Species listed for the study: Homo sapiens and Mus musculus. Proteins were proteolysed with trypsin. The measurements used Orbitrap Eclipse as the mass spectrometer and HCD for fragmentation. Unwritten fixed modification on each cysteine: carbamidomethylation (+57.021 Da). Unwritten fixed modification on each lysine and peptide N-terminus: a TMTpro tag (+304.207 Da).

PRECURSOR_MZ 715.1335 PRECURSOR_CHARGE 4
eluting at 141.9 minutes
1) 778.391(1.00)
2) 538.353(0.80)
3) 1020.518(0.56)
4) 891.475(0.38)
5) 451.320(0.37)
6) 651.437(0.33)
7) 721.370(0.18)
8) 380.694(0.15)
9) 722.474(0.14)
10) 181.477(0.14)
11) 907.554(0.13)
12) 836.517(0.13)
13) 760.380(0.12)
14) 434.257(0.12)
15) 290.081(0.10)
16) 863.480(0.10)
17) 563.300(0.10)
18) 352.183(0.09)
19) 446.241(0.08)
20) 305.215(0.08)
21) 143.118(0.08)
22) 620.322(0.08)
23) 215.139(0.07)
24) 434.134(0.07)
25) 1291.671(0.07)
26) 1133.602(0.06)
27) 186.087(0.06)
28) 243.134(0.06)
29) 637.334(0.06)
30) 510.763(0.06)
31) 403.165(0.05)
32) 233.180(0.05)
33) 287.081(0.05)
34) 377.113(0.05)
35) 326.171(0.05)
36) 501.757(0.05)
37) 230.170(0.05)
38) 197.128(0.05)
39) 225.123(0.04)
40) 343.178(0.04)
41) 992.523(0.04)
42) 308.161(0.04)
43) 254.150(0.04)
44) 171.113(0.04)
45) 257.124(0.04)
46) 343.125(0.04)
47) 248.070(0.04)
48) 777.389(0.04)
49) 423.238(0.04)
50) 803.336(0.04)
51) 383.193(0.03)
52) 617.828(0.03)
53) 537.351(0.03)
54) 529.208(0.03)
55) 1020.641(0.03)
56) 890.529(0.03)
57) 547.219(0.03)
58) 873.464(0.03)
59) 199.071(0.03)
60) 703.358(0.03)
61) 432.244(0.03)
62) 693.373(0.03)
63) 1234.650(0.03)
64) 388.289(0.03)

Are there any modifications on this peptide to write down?
None to report.

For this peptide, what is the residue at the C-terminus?
Lysine (K)

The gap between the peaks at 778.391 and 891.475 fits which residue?
The observed gap, 113.084, agrees with the residue mass of leucine or isoleucine (L/I), 113.084.

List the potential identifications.
EEGTGIELTGIGSCEIANALSK (near certain, 99%)

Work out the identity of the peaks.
[(143.118, "internal-GI-CO"), (171.113, "internal-GI"), (186.087, "internal-AN"), (197.128, "internal-LT-H2O"), (215.139, "internal-LT"), (225.123, "internal-IE-H2O"), (243.134, "internal-IE"), (248.070, "internal-SC"), (257.124, "internal-ANA"), (290.081, "internal-CE"), (305.215, "cleaved tag"), (377.113, "internal-SCE"), (403.165, "internal-CEI"), (434.134, "internal-GSCE"), (434.257, "b1"), (451.320, "y1"), (538.353, "y2"), (563.300, "b2"), (620.322, "b3"), (651.437, "y3"), (693.373, "a4"), (703.358, "b4-H2O"), (721.370, "b4"), (722.474, "y4"), (760.380, "b5-H2O"), (778.391, "b5"), (836.517, "y5"), (863.480, "a6"), (873.464, "b6-H2O"), (890.529, "y6-NH3"), (891.475, "b6"), (907.554, "y6"), (992.523, "a7"), (1020.518, "b7"), (1020.641, "y7"), (1133.602, "b8"), (1234.650, "b9"), (1291.671, "b10")]

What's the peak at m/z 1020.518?
The peak at m/z 1020.518 is the ion b7, which here means the first 7 residues (EEGTGIE), charge 1+.

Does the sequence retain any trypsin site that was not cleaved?
Zero missed sites.

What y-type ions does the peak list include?
y1, y2, y3, y4, y5, y6 and y7.

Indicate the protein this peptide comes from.
Pregnancy zone protein (Pzp, Q61838, Mus musculus), residues 327 to 348.